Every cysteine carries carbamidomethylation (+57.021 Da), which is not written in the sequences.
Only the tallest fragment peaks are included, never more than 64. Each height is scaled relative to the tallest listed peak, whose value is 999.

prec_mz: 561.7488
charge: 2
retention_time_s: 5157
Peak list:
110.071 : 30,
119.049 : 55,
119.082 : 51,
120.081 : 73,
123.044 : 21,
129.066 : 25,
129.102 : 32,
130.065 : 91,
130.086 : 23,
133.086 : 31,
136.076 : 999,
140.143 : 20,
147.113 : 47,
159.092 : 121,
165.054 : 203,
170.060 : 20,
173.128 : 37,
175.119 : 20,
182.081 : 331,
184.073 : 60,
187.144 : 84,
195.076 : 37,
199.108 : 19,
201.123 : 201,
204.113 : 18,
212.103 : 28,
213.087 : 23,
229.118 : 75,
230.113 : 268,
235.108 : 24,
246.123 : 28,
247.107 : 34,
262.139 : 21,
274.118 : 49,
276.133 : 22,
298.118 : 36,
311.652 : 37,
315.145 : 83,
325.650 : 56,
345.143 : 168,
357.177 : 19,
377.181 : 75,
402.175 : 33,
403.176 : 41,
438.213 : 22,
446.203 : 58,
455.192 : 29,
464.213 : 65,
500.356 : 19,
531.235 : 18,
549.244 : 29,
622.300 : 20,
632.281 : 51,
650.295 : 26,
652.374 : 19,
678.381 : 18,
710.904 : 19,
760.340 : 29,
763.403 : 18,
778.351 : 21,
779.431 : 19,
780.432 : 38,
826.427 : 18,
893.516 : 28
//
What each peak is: 182.08 (y1 +Y), 345.14 (y2 +Y), 230.11 (b2 +TQ), 377.18 (b3 +F), 464.21 (b4 +S), 650.30 (b5 +W), 778.35 (b6 +Q), 455.19 (y3-H2O), 212.10 (b2-H2O), 213.09 (b2-NH3), 446.20 (b4-H2O), 632.28 (b5-H2O), 760.34 (b6-H2O), 622.30 (a5), 235.11 (int(FS)), 246.12 (int(SW-CO)), 274.12 (int(SW)), 276.13 (int(QF)), 315.15 (int(WQ)), 402.18 (int(SWQ)), 549.24 (int(QFSW)), 120.08 (Imm-F), 136.08 (Imm-Y), 159.09 (Imm-W)
Sequences that fit: {"TQFSWQYY": "99%"}
Precursor mass error: +1.1 ppm | Bonds covered: 6 of 7 | Cleavage: one end was not made by the enzyme | Order not shown by the fragments: T1-Q2

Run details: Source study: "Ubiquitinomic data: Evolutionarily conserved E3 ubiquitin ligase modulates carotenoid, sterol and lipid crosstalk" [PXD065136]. The origin of the sample is Phaffia rhodozyma. Experimental condition: strain: CBS 6938; material: cells; time: 12 h culture; extract: K-ε-GG ubiquitin remnant peptide enrichment. The digesting enzyme was trypsin. Instrument: Q Exactive HF-X (fragmentation by HCD).